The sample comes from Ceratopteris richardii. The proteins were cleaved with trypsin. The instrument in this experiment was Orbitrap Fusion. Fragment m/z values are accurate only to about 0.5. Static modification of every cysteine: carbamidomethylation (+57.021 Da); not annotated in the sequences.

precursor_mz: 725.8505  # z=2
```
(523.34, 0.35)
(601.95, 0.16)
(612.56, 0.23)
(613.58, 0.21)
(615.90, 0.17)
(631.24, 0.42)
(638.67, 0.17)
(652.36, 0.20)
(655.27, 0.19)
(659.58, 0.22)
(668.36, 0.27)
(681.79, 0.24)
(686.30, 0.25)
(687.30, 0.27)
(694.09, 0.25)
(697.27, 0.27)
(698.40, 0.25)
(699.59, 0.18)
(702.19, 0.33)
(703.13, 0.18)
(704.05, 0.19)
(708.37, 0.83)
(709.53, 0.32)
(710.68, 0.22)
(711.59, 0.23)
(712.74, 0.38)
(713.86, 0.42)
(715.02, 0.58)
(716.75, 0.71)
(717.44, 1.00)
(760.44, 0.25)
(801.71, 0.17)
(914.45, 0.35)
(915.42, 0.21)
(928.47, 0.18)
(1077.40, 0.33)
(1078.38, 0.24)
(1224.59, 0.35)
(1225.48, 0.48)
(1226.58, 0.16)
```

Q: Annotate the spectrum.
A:
716.75	parent-H2O 2+
914.45	y(8)
523.34	y(5)
1224.59	y(10)
1077.40	y(9)
668.36	y(6)-H2O
686.30	y(6)
1078.38	y(9) 13C
915.42	y(8) 13C
652.36	b(5)
928.47	b(7)

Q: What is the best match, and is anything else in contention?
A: LLFYDLYGDGM[Oxidation]K
Reliability: 99%
Alternatives: nothing close

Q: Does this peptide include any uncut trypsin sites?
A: No missed cleavages.